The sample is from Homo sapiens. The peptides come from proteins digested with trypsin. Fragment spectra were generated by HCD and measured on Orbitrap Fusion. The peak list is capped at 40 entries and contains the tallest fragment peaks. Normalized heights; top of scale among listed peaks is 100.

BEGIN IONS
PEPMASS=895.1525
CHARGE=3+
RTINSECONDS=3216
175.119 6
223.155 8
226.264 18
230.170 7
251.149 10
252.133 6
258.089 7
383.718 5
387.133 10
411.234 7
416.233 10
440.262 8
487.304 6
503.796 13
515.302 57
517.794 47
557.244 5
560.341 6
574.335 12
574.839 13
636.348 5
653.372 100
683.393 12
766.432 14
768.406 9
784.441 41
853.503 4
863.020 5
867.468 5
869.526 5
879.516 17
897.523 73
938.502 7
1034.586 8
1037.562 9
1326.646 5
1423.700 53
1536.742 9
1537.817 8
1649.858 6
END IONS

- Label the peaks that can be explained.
  653.372 y_7, 897.523 b_7, 515.302 b_3, 1423.700 y_14, 517.794 b_8^2, 784.441 b_6, 879.516 b_7-H2O, 766.432 b_6-H2O, 574.839 b_9^2 isotope, 683.393 b_5, 574.335 b_9^2, 387.133 internal PC(+57.02)E, 251.149 internal LH, 416.233 b_2, 768.406 y_8, 1037.562 y_11, 223.155 internal LH-CO, 1034.586 b_8, 258.089 internal PC(+57.02), 938.502 y_10, 411.234 y_4-NH3, 230.170 tag ion, 175.119 y_1, 1649.858 y_16, 487.304 a_3, 1326.646 y_13, 867.468 y_9, 869.526 a_7, 636.348 y_7-NH3

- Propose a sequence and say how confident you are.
  (+229.16)-DAVPATLHLLPC(+57.02)EVAVDGPAPVGR
Estimated probability: 0.99

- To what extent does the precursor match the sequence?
  Theoretical m/z = 895.1528, thus error = -0.4 ppm.

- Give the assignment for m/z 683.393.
  At m/z 683.393: b_5, corresponding to the first 5 residues (DAVPA), charge 1+.

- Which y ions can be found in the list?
  y1, y7, y8, y9, y10, y11, y13, y14 and y16.